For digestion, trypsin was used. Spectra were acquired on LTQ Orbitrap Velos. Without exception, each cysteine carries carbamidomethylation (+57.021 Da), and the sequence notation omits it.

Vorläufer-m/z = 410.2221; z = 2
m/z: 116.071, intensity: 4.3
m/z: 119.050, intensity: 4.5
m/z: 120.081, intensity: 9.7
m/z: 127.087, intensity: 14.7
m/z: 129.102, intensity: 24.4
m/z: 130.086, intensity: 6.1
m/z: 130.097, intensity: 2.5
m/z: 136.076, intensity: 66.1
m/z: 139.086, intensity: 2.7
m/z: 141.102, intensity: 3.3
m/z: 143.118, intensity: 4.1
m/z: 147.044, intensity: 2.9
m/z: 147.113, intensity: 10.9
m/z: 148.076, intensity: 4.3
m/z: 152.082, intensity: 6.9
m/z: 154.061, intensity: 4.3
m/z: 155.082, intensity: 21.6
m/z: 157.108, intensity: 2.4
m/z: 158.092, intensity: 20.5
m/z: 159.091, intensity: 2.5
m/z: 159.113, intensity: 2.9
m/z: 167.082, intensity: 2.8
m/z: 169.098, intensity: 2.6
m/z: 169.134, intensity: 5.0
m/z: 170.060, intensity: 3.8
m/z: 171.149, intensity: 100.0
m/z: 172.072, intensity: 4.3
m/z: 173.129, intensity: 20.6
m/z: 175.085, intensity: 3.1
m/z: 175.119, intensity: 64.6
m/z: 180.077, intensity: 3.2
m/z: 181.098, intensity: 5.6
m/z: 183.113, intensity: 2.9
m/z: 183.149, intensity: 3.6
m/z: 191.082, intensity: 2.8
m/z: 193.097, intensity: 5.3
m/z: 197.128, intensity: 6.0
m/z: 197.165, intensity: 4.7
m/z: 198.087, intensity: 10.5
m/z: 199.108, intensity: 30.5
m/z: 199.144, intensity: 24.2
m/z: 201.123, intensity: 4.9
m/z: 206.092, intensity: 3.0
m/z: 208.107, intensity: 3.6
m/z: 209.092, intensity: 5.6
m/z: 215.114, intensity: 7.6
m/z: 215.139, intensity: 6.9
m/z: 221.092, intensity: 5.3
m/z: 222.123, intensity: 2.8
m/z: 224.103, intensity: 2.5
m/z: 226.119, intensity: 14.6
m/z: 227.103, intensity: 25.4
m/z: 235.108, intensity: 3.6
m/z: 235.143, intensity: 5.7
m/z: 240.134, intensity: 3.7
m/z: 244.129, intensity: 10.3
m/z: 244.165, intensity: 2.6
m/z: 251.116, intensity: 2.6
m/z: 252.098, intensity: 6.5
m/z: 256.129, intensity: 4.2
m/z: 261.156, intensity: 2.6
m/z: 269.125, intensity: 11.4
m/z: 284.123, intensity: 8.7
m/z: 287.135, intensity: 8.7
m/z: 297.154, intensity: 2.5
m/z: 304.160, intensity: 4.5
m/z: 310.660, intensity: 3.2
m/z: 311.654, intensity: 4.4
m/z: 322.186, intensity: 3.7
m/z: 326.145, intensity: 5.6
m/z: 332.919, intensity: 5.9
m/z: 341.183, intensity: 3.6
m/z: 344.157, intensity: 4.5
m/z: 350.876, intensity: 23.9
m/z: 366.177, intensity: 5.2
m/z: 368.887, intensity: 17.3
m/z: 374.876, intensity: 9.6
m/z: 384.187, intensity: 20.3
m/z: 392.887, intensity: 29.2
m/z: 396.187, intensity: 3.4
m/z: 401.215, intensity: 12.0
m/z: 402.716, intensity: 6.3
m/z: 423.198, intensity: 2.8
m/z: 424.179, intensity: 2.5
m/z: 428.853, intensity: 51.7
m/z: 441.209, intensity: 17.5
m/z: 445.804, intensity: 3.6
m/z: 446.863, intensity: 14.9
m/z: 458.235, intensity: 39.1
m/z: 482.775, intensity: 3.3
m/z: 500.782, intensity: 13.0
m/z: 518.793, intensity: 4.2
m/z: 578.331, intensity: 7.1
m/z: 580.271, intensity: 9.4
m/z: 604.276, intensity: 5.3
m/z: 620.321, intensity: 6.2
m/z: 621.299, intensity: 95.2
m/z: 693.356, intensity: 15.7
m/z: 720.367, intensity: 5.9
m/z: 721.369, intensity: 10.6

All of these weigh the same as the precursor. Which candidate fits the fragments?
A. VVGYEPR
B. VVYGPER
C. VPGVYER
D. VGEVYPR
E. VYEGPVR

Best fit: B
The matched b and y ions number 5 for A, 7 for B, 4 for C, 2 for D and 2 for E.

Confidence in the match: 0.99
Annotation:
- 175.119: y1 +R
- 304.160: y2 +E
- 401.215: y3 +P
- 458.235: y4 +G
- 621.299: y5 +Y
- 720.367: y6 +V
- 199.144: b2 +VV
- 157.108: y1-H2O
- 158.092: y1-NH3
- 287.135: y2-NH3
- 384.187: y3-NH3
- 441.209: y4-NH3
- 604.276: y5-NH3
- 171.149: a2
- 127.087: internal-GP-CO
- 155.082: internal-GP
- 193.097: internal-YG-CO
- 199.108: internal-PE-CO
- 209.092: internal-PE-H2O
- 221.092: internal-YG
- 227.103: internal-PE
- 284.123: internal-GPE
- 136.076: immonium Y